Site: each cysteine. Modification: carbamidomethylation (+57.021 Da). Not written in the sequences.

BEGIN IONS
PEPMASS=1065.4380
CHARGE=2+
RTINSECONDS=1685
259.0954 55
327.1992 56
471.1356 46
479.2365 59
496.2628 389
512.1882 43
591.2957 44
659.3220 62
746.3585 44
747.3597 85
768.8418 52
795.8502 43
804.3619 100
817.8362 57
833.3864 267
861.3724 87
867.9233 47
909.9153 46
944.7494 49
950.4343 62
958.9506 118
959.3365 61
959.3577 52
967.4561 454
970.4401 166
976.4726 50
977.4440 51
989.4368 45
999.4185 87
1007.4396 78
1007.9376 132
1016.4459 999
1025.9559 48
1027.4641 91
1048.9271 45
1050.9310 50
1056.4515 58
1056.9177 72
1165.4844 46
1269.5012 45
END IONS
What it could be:
  LVNALS[Phospho]EDT[Phospho]GHSSYPSHR - 0.99
Formula: C83H130N26O36P2; Error: -0.1 ppm; Share of listed intensity explained: 52%; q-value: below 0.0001; Protein: Chemerin-like receptor 1 (CMKLR1, Q99788); Species: Homo sapiens; Neutral mass: 2128.861 Da; Order not shown by the fragments: L1-V2, A4-T9, P15-R18
Fragment ions:
y4: 496.2628
y5: 659.3220
y6: 746.3585
y7: 833.3864
y8: 970.4401
y9: 1027.4641
y16++: 959.3577
b3: 327.1992
y4-NH3: 479.2365
y14-H3PO4++: 817.8362
p-H3PO4++: 1016.4459
p-NH3++: 1056.9177

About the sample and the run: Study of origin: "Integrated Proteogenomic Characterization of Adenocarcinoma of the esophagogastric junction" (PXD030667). The biological source of the sample is Homo sapiens. Proteins were proteolysed with trypsin. Instrument | autoflex.